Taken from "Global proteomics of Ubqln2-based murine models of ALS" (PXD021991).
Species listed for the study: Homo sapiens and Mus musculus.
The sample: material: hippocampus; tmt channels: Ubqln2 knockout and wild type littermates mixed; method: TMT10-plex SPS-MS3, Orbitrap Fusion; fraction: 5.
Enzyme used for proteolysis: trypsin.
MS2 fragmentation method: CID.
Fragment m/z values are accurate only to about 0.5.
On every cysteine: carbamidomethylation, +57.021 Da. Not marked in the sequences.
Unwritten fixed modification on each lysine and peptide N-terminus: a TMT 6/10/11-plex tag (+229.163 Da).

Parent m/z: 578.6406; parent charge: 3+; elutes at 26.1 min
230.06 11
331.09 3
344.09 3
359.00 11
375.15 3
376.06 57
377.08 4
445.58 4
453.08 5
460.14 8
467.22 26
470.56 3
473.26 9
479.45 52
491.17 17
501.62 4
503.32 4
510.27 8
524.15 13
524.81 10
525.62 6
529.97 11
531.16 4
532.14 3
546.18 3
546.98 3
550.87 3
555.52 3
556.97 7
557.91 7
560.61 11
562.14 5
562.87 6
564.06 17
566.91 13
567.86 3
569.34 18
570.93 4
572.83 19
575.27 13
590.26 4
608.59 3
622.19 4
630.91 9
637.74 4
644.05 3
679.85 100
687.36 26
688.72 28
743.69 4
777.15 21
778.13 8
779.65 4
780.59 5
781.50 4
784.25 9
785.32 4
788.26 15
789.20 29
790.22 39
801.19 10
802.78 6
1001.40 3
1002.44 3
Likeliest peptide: ETDSDRNPVDK
Estimated confidence: 99%
Chemical formula: C66[13C]8H122N18[15N]2O27; Calculated mass: 1732.8997 Da; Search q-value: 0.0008; Protein match: RNA binding motif protein 6 (Rbm6, S4R1W5); Species: Mus musculus; Precursor neutral mass: 1732.900 Da; Order not fixed by the main ion series: D3-D5
Labelled peaks: 679.85 b10(2+) | 376.06 y1 | 479.45 y6(2+) | 688.72 y10(2+) | 687.36 y4 | 467.22 b6(2+) | 777.15 b5 | 564.06 b8-17(2+) or b8-18(2+) | 491.17 y2 | 524.15 b7(2+) | 359.00 b1 | 801.19 y5 | 784.25 y5-17 | 778.13 b5+i | 460.14 b2 | 590.26 y3 | 377.08 y1+i | 622.19 b9(2+) | 785.32 y5-17+i | 637.74 y9(2+) | 331.09 a1